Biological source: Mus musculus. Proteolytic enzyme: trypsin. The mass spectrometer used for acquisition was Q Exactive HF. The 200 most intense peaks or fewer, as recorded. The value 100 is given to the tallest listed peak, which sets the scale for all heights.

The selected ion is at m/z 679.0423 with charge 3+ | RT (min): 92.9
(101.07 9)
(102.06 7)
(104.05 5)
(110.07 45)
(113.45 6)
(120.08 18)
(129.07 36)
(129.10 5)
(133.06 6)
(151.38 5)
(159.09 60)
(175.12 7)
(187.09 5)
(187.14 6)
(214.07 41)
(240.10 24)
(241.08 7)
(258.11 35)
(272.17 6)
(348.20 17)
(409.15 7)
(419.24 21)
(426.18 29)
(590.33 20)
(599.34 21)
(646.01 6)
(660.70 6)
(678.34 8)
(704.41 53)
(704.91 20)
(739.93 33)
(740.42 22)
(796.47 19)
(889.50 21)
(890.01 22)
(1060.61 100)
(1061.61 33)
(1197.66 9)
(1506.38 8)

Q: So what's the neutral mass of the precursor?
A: That works out to 2034.105 Da: (m/z − 1.00728) × 3.

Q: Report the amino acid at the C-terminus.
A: R (arginine).

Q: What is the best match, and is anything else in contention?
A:
1. EQWLAPLHPFLLQSISR: 99%

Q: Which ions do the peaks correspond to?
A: y9 (1060.61), immonium W (159.09), y12++ (704.41), immonium H (110.07), b2 (258.11), y9 iso1 (1061.61), y13++ (739.93), b3-H2O (426.18), b2-H2O (240.10), y15++ iso1 (890.01), y13++ iso1 (740.42), internal-APLH (419.24), y10++ (599.34), y15++ (889.50), y12++ iso1 (704.91), y5 (590.33), y14++ (796.47), immonium F (120.08), internal-PLH (348.20), immonium Q (101.07), b2-NH3 (241.08), a1 (102.06), y1 (175.12)

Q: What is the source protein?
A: RasGAP-activating-like protein 1 (Rasal1, Q9Z268), residues 520 to 536.

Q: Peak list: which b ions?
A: b2.

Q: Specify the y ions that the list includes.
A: y1, y5, y9, y10, y12, y13, y14 and y15.

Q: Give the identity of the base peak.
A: The m/z 1060.61 peak is y9, meaning the last 9 residues (PFLLQSISR), charge 1+.